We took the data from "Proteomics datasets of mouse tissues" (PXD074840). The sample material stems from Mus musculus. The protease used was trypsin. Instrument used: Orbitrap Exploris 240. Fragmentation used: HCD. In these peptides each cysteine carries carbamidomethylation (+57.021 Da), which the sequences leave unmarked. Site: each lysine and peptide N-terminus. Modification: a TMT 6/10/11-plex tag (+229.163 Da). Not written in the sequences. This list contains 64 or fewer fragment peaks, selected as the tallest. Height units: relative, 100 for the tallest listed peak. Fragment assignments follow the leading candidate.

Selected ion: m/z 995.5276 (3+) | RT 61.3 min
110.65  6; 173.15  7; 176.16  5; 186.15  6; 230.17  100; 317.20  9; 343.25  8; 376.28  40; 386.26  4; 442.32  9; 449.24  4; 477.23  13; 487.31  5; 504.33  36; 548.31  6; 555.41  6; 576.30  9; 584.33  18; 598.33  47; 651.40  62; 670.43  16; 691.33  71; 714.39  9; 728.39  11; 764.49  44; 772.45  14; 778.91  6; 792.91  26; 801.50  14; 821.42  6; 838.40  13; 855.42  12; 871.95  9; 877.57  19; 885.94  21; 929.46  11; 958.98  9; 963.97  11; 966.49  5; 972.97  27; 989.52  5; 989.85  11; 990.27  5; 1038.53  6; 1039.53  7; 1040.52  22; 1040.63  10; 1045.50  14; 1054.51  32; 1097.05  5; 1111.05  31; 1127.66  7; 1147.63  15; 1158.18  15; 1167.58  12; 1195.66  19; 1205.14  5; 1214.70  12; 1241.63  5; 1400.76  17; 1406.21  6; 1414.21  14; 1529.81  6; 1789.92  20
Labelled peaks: 230.17 is cleaved tag, 691.33 is b4, 651.40 is y3, 598.33 is b6^2, 764.49 is y4, 376.28 is y1, 504.33 is y2, 1054.51 is b14^2, 1111.05 is b15^2, 972.97 is b13^2, 792.91 is b9^2, 885.94 is b11^2, 1789.92 is y13, 1195.66 is b6, 877.57 is y5, 1400.76 is y10, 1147.63 is y15^2, 1045.50 is b14-18^2, 838.40 is b5, 477.23 is b2, 1214.70 is y8, 989.85 is prec-17^3, 929.46 is b12^2, 728.39 is b8^2, 963.97 is b13-18^2, 1040.63 is y6, 317.20 is b1, 576.30 is b3, 1127.66 is y7, 1529.81 is y11, 821.42 is b10^2, 548.31 is a3, 989.52 is prec-18^3, 1205.14 is y16^2, 487.31 is y2-17, 449.24 is a2
Shortlist: {"SCVDFKPYEGESSYIIFQK": "99%"}
Mods: only the fixed ones | Mass error: -0.0 ppm | Intensity explained: 75% | Backbone bonds with an ion: 17 of 18 | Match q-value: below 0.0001 | Protein match: Meprin A subunit alpha (Mep1a, P28825) | Protein positions: 105-123 | Neutral mass: 2983.561 Da | Stretches of unproven order: P7-Y8